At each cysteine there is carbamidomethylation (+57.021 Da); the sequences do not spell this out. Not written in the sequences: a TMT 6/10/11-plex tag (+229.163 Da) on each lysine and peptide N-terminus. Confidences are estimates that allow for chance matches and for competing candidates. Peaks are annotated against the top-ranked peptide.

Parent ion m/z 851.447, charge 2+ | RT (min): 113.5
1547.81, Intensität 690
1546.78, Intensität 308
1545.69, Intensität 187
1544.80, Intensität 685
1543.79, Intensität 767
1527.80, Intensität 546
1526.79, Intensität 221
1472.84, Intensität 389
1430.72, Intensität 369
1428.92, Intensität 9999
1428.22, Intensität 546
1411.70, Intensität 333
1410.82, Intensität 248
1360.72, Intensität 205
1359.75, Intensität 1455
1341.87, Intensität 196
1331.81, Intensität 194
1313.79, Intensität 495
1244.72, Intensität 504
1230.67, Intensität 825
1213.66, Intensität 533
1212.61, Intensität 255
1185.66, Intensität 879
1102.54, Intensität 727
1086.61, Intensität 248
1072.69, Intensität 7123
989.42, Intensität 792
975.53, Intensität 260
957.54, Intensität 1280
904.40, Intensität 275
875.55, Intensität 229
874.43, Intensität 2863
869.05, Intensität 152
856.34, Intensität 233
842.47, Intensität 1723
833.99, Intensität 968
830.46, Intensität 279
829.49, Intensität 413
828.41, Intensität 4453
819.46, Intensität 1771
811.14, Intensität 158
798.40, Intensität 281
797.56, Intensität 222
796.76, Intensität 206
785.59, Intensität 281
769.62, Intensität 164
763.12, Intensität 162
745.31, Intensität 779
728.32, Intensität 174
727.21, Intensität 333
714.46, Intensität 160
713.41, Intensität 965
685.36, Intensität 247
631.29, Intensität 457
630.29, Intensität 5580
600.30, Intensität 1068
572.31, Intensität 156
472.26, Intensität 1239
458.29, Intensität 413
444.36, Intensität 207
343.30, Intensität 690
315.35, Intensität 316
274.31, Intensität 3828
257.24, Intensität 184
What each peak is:
274.31  y2
630.29  y5
745.31  y6
874.43  y7
989.42  y8
1102.54  y9
1230.67  y10
1359.75  y11
343.30  b1
472.26  b2
600.30  b3
713.41  b4
828.41  b5
957.54  b6
1072.69  b7
1185.66  b8
1313.79  b9
1428.92  b10
1527.80  b11
856.34  y7-H2O
1212.61  y10-H2O
1213.66  y10-NH3
1410.82  b10-H2O
1411.70  b10-NH3
315.35  a1
444.36  a2
572.31  a3
685.36  a4
842.47  parent-H2O 2+
631.29  y5 isotope
714.46  b4 isotope
829.49  b5 isotope
875.55  y7 isotope
1360.72  y11 isotope
Proposed peptides:
#1 LEQLDEDLQDVR: very high, 99%
Calculated monoisotopic mass: 1700.8784 Da | Intensity explained: 82% | Bonds covered: 11 of 11 | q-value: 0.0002 | Species: Paratrimastix pyriformis | Precursor neutral mass: 1700.879 Da | Order not shown by the fragments: none

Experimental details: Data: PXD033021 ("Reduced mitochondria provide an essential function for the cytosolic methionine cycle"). Species: Paratrimastix pyriformis. The sample: material: cells; tmt channels: differential centrifugation subcellular fractions (LOPIT). Proteins were subjected to digestion with trypsin. Which instrument and fragmentation? Orbitrap Fusion and CID. Fragment masses are of low resolution, good to about 0.5 m/z.